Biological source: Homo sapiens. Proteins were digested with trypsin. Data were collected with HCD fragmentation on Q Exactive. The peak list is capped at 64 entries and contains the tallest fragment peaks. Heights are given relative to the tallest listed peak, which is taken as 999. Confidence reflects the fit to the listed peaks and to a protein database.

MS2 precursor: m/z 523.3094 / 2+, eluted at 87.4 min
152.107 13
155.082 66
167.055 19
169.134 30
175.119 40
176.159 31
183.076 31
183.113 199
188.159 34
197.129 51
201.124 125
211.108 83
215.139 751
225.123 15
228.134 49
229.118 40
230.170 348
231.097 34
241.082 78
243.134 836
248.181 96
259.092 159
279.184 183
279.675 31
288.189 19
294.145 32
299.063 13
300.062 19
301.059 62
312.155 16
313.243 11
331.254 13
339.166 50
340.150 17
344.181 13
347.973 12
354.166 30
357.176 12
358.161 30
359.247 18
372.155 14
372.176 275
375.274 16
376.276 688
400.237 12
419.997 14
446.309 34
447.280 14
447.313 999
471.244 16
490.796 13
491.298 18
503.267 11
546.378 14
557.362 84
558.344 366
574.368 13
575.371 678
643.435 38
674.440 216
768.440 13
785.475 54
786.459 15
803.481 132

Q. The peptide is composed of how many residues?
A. A total of 7 residues.

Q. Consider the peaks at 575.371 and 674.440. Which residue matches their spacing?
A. Peak-to-peak difference 99.069; matches valine (V), residue mass 99.068.

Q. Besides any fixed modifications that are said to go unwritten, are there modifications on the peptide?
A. Yes, record a TMT 6/10/11-plex tag on K7.

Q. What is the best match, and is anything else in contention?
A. {"LEEVQAK[TMT6plex]": "confident"}

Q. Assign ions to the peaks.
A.
447.313: y2+
243.134: b2+
215.139: a2+
376.276: y1+
575.371: y3+
558.344: y3-NH3+
230.170: whole tag
372.176: b3+
674.440: y4+
259.092: internal EE
803.481: y5+
201.124: internal EV-CO
557.362: y3-H2O+
211.108: internal EV-H2O
241.082: internal EE-H2O
785.475: y5-H2O+
339.166: internal EVQ-H2O
228.134: internal VQ
229.118: internal EV
231.097: internal EE-CO
354.166: b3-H2O+
358.161: internal EEV
359.247: y1-NH3+
340.150: internal EEV-H2O
471.244: b4+
786.459: y5-NH3+
225.123: b2-H2O+
344.181: a3+
357.176: internal EVQ

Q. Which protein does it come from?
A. N-acetylgalactosamine kinase (GALK2, Q01415), residues 268 to 274.

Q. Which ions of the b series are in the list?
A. b2, b3 and b4.

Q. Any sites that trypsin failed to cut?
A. No, none.